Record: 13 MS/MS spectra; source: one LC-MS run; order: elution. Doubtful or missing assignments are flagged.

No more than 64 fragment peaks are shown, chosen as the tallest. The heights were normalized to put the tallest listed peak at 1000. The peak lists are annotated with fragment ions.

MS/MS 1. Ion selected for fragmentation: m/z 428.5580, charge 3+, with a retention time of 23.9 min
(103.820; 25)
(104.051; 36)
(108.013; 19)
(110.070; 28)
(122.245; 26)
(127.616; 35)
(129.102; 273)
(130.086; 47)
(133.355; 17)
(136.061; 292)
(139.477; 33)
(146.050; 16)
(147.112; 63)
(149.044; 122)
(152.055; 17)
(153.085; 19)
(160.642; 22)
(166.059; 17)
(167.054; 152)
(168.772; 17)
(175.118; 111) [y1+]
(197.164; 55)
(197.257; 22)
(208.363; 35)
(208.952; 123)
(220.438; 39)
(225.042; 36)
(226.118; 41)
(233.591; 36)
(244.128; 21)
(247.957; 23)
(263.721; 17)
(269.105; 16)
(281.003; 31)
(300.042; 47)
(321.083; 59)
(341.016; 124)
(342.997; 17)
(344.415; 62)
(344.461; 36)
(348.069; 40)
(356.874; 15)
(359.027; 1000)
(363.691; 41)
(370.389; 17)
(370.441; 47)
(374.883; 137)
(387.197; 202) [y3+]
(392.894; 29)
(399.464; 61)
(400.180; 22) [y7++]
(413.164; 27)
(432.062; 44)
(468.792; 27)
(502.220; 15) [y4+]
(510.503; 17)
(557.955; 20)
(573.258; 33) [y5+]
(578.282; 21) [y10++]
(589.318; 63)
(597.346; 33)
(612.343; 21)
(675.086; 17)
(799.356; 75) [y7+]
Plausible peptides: {"KIDKPEADPDR": "strong"}
Formula: C54H90N16O20 | Monoisotopic mass: 1282.6517 Da | Precursor error: +0.3 ppm | Cleavages seen: 6 of 10 | Protein match: Translation initiation factor IF-2 (infB, P0A706) | Termini: one end was not made by the enzyme | Order not shown by the fragments: I2-K4, P5-E6, P9-D10

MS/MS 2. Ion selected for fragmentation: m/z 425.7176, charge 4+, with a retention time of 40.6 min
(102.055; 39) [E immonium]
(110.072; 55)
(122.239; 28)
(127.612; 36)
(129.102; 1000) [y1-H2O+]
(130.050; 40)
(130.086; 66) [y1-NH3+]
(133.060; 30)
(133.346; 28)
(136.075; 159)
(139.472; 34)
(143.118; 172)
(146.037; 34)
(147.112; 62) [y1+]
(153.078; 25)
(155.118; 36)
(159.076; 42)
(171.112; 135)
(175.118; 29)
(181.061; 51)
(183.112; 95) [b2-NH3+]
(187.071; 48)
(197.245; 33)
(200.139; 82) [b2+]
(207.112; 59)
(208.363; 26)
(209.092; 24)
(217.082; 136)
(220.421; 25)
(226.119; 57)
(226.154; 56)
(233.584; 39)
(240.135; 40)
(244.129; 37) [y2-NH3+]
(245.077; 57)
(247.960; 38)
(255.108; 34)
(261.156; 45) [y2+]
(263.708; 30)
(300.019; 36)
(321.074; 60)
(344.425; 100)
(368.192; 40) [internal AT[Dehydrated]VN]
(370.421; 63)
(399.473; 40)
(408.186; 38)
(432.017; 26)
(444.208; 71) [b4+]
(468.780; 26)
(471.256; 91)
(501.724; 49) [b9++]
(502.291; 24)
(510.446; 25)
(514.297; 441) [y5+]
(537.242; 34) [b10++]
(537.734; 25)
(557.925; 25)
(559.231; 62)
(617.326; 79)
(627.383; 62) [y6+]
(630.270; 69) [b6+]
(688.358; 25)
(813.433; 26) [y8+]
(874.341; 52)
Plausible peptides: {"AKDEADEKDAIAT[Dehydrated]VNK": "strong"}
Formula: C71H118N20O28 | Monoisotopic mass: 1698.8424 Da | Precursor error: -0.7 ppm | Cleavages seen: 9 of 15 | Protein match: Small ribosomal subunit protein bS1 (rpsA, P0AG69) | Order not shown by the fragments: A1-K2, D3-E4, A5-D6, E7-K8, A12-V14

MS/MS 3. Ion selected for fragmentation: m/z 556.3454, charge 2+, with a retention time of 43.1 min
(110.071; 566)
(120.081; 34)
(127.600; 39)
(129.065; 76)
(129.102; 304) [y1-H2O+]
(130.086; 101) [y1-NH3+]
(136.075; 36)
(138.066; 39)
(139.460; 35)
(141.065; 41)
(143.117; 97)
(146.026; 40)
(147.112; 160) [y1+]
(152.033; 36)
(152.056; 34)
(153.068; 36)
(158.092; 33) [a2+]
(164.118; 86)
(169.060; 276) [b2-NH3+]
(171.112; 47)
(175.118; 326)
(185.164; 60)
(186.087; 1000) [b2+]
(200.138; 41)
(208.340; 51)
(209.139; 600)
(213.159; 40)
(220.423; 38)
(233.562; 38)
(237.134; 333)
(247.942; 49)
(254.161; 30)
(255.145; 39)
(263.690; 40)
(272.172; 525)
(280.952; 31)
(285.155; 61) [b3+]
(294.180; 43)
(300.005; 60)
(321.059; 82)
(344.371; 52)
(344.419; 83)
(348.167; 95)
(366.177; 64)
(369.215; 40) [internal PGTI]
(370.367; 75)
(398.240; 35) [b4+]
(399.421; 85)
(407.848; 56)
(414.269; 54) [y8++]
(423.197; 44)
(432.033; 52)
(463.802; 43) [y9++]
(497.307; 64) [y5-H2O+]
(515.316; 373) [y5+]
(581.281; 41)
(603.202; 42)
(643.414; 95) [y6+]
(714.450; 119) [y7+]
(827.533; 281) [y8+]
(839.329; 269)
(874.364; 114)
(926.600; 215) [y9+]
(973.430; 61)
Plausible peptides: {"GQVLAKPGTIK": "very strong"}
Formula: C50H90N14O14 | Monoisotopic mass: 1110.6761 Da | Precursor error: +0.1 ppm | Cleavages seen: 6 of 10 | Protein match: Elongation factor Tu (tufA, P0A6N3) | Order not shown by the fragments: G1-Q2, P7-I10

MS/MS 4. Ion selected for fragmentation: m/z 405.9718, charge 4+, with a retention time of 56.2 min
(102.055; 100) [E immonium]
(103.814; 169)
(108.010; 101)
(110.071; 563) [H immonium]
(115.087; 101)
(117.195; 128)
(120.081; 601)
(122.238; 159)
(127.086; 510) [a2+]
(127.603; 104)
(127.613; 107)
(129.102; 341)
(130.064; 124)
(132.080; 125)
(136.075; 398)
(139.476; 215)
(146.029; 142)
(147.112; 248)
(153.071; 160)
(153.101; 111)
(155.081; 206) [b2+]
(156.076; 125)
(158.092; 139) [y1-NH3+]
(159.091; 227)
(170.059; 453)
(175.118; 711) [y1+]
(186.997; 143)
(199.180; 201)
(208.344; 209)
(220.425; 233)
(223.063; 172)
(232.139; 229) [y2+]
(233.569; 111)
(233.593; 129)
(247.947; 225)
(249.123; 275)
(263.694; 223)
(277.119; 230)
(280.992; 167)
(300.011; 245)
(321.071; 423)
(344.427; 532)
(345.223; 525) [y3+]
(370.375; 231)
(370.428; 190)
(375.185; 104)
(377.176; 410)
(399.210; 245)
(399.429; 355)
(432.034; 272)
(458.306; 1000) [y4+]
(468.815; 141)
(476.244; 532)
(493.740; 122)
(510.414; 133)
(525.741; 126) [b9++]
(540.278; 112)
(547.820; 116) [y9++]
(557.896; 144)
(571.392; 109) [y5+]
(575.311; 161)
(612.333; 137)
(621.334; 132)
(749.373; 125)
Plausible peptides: {"GPM[Oxidation]PQTREHILLGR": "strong", "GPMP[Oxidation]QTREHILLGR": "very weak"}
Formula: C69H117N23O20S | Monoisotopic mass: 1619.8566 Da | Precursor error: +0.9 ppm | Cleavages seen: 7 of 13 | Protein match: Elongation factor Tu (tufA, P0A6N3) | Termini: one end was not made by the enzyme | Order not shown by the fragments: G1-P2, M3-Q5, T6-H9

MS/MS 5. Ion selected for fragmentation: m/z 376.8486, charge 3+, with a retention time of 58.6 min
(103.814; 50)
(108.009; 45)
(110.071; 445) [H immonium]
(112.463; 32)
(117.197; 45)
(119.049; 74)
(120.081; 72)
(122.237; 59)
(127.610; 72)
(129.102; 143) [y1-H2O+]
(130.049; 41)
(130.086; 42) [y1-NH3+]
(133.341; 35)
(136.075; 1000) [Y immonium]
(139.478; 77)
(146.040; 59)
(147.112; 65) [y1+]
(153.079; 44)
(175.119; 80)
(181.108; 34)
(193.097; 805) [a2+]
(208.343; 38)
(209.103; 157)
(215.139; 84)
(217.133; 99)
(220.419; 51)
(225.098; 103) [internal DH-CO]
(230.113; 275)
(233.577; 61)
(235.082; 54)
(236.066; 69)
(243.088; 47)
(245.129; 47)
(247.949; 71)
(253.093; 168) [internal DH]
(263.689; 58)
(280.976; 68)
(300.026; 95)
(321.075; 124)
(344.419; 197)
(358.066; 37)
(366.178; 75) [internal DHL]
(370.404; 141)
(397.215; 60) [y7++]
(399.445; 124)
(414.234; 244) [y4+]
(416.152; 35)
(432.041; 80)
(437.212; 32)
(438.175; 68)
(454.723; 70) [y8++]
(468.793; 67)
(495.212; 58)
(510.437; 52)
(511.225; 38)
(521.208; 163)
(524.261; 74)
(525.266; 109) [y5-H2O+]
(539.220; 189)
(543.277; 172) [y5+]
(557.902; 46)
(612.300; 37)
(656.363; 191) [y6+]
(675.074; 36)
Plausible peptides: {"GYDHLELN[Ammonia-loss]GK": "moderate"}

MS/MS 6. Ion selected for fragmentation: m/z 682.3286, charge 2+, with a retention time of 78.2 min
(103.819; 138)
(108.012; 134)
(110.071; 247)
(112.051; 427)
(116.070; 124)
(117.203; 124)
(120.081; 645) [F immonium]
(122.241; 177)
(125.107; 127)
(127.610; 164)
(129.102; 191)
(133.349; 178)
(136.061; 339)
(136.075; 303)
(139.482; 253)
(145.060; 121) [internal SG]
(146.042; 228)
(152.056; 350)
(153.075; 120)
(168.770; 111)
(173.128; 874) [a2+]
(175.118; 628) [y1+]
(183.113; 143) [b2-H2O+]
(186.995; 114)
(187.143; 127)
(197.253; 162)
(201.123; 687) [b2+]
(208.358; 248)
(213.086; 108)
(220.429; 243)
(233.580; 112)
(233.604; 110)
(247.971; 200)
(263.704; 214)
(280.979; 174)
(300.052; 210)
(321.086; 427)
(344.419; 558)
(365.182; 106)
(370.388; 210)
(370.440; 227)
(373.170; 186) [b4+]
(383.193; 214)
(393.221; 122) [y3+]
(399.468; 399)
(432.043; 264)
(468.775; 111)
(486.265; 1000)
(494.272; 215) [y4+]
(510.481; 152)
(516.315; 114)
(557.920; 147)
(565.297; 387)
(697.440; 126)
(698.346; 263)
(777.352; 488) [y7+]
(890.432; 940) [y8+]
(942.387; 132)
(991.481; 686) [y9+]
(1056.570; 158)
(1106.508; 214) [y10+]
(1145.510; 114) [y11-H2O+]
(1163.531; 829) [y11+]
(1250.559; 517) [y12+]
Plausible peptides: {"LSGDTLD[Dehydrated]GETAFR": "moderate", "LSGDTLDGE[Dehydrated]TAFR": "very weak"}
Protein match: Alanine--tRNA ligase (alaS, Q8X3W8)

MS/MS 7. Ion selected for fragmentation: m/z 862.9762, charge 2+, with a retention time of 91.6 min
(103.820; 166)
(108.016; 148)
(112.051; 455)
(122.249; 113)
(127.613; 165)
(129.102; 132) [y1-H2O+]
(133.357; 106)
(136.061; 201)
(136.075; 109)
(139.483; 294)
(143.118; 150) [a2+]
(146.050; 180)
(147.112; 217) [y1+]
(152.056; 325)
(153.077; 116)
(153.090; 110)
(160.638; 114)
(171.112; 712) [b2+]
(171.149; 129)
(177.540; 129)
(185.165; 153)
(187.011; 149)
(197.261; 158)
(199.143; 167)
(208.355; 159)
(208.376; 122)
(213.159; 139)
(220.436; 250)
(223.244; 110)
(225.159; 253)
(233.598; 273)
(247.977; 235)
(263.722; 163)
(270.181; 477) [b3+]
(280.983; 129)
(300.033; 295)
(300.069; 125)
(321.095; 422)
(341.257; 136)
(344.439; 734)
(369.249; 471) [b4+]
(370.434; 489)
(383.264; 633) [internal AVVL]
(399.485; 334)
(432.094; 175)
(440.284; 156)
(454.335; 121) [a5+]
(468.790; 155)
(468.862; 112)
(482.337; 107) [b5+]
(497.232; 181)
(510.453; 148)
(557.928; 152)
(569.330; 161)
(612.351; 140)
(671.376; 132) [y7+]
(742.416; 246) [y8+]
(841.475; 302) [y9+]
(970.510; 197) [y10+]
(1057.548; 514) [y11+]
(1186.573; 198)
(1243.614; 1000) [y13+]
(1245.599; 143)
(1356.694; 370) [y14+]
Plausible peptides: {"VAVVLGESEVAN[Ammonia-loss]GTAVVK": "moderate"}

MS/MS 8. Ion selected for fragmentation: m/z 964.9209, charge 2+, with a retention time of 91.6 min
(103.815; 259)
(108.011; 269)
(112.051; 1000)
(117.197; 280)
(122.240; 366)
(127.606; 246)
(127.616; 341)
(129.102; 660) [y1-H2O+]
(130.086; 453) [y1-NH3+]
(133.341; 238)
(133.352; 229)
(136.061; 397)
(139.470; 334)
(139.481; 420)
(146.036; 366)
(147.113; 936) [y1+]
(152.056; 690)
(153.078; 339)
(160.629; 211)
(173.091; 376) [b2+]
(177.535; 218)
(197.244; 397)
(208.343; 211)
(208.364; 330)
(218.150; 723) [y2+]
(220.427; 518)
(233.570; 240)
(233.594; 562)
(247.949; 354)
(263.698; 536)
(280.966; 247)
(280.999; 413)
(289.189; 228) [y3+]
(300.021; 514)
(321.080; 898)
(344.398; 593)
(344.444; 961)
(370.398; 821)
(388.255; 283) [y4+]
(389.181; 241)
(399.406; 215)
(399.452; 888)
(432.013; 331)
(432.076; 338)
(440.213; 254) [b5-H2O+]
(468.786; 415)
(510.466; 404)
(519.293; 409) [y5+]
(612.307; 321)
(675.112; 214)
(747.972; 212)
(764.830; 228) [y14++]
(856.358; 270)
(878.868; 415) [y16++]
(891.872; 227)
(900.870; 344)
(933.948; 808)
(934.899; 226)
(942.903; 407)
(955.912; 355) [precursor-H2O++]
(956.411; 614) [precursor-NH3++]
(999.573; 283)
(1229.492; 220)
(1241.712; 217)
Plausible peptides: {"ATIDGLENMNSPEMVAAK + a calcium ion in place of two protons (+37.947 Da) (site open)": "weak"}

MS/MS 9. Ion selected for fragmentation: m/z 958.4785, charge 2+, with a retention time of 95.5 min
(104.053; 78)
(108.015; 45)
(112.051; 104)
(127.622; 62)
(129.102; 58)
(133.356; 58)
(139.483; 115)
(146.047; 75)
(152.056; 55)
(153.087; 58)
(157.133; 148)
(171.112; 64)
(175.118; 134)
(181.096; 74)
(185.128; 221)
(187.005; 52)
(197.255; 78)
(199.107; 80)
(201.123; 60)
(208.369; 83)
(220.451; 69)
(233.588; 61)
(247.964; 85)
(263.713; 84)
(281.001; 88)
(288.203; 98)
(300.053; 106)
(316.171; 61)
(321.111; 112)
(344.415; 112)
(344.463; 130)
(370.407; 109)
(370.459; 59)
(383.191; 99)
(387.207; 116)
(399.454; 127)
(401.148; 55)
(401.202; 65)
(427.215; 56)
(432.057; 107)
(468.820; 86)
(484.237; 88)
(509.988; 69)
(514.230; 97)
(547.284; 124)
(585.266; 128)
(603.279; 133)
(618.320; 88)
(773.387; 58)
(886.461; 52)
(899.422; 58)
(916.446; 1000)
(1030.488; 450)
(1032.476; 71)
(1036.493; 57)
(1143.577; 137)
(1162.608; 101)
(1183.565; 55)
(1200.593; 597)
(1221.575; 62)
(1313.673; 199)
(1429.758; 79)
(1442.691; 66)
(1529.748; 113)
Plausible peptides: unassigned

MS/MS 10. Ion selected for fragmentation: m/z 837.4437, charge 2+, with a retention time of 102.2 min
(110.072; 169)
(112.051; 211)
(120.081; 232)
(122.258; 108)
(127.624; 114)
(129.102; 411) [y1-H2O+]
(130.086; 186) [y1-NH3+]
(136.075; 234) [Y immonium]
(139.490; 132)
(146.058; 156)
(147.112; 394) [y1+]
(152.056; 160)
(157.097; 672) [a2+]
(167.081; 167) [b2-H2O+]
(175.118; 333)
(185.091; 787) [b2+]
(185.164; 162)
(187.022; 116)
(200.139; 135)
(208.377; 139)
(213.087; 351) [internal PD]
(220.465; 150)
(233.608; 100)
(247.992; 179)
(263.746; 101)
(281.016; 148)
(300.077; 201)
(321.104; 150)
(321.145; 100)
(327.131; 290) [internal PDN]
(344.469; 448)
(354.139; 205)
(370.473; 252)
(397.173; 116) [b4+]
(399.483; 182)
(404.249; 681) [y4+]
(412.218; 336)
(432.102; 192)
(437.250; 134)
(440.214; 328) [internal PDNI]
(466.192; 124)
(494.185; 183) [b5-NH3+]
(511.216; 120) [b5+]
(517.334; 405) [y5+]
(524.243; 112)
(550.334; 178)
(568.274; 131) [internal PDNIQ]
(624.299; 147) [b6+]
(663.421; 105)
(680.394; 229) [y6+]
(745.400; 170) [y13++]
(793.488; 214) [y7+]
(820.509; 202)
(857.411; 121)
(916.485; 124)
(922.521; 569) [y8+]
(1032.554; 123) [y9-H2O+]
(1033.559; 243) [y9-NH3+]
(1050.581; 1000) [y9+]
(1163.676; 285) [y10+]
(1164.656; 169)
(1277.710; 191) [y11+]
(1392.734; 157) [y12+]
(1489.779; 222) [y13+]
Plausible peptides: {"PSPDNIQELYLGSLK": "very strong"}
Formula: C75H120N18O25 | Monoisotopic mass: 1672.8672 Da | Precursor error: +3.4 ppm | Cleavages seen: 11 of 14 | Protein match: Glycine--tRNA ligase alpha subunit (glyQ, P67026) | Order not shown by the fragments: P1-S2, G12-L14

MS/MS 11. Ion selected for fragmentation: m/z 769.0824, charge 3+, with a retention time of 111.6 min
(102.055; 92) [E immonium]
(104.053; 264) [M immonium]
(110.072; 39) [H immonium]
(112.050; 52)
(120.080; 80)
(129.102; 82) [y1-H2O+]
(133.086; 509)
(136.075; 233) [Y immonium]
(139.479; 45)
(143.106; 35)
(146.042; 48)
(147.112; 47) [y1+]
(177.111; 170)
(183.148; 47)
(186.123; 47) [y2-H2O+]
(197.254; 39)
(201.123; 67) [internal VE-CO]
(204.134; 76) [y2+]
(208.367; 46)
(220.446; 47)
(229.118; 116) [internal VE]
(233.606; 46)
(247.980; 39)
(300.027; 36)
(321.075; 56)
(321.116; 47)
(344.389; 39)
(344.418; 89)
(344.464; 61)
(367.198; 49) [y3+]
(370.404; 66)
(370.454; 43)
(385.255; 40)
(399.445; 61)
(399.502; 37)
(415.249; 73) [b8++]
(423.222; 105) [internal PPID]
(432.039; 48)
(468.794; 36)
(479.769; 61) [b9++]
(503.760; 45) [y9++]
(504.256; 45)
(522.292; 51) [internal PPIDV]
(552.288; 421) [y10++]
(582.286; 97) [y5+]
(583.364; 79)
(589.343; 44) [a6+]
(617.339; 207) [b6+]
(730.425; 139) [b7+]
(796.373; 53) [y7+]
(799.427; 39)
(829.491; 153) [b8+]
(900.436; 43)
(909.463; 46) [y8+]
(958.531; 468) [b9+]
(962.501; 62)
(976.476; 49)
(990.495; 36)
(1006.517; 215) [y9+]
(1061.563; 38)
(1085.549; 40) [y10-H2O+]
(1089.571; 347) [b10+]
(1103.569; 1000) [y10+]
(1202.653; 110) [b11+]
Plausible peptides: {"LHN[Ammonia-loss]GLVIVEMLPPIDVSQYGK": "moderate"}

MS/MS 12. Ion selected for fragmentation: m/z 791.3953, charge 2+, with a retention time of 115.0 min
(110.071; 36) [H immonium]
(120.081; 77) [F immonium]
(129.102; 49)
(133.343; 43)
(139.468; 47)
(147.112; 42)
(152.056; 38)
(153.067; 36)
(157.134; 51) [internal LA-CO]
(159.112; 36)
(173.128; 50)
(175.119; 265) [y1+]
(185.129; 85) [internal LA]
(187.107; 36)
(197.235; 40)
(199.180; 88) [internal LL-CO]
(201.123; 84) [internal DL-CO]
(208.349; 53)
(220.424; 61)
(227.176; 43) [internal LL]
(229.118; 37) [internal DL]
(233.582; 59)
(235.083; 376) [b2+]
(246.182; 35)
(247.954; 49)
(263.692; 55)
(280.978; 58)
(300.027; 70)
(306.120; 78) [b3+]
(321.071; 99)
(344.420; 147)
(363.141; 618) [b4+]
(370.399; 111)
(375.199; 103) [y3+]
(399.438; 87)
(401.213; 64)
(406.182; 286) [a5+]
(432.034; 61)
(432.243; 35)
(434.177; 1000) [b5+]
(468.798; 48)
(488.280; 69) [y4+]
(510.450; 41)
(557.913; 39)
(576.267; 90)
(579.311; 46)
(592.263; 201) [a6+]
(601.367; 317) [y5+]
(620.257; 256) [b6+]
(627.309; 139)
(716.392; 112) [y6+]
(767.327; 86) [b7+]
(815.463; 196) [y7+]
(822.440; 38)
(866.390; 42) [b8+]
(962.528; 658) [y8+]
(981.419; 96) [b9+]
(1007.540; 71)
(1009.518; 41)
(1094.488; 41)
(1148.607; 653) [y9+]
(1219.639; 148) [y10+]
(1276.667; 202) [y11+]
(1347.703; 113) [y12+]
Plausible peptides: {"HN[Ammonia-loss]AGAWFVDLLAER": "moderate"}

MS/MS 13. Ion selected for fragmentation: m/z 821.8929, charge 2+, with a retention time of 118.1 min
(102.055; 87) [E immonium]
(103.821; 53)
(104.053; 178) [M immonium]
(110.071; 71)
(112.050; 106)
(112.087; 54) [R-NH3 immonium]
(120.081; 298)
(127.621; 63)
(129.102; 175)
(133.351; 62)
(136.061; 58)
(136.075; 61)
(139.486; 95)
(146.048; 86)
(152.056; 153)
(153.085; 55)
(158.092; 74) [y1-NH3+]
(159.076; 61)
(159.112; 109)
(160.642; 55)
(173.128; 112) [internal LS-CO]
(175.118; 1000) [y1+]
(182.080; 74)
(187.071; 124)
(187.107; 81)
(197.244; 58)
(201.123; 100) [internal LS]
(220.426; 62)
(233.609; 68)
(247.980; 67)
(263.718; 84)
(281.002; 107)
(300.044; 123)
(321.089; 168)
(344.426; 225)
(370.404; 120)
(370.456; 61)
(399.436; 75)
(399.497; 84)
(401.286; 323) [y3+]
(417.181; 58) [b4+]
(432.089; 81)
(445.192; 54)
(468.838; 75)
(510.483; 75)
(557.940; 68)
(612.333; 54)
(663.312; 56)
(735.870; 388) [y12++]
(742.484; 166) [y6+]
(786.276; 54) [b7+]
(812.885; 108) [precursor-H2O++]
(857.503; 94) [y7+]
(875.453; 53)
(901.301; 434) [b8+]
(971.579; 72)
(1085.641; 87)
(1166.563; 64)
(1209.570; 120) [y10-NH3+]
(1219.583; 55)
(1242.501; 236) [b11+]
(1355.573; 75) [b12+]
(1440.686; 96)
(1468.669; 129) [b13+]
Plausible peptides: {"GDMLSMEDVLEILR plus a sodium ion in place of a proton (+21.982 Da), site not determined": "strong"}
Protein match: Septum site-determining protein MinD (minD, P0AEZ5)

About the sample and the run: Experimental condition: material: cell-free expression reaction (PURE system); time: 16 h at 37 °C; extract: tryptic digest. The sample was digested using trypsin. The mass spectrometer used for acquisition was Q Exactive.